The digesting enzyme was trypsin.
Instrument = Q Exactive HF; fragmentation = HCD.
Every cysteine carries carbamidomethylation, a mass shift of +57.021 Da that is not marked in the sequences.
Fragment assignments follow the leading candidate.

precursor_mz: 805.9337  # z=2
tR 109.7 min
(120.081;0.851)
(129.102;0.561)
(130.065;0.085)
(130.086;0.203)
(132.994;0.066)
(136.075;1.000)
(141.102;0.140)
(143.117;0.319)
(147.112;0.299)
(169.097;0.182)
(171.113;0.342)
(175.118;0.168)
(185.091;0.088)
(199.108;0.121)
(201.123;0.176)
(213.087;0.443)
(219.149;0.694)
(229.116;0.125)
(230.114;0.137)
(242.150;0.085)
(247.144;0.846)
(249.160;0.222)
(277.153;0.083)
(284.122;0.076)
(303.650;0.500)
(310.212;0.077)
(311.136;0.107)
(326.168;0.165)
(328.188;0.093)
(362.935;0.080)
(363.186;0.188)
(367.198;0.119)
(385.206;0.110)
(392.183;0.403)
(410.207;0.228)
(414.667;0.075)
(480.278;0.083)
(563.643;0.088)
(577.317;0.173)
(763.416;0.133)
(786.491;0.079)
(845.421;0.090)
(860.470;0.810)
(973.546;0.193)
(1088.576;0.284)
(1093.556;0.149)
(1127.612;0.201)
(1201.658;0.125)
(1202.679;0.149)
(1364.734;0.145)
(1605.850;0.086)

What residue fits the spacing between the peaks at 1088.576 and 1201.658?
The observed gap, 113.082, agrees with the residue mass of leucine or isoleucine (L/I), 113.084.

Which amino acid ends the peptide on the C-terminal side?
K, lysine.

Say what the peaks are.
147.112 (y1) | 363.186 (y3) | 577.317 (y5) | 763.416 (y7) | 860.470 (y8) | 973.546 (y9) | 1088.576 (y10) | 1201.658 (y11) | 1364.734 (y12) | 247.144 (b2) | 410.207 (b3) | 129.102 (y1-H2O) | 130.086 (y1-NH3) | 219.149 (a2) | 185.091 (internal PS) | 201.123 (internal VT) | 229.116 (internal LD) | 249.160 (internal YL-CO) | 277.153 (internal YL) | 311.136 (internal FY) | 326.168 (internal DLP) | 385.206 (internal PSVT) | 392.183 (internal YLD) | 120.081 (immonium F) | 136.075 (immonium Y)

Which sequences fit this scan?
VFYLDLPSVTISEK
Certainty: very strong
Not ruled out: none

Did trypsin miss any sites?
No.

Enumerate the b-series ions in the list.
b2 and b3.

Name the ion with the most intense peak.
m/z 136.075: immonium Y, the immonium ion of tyrosine.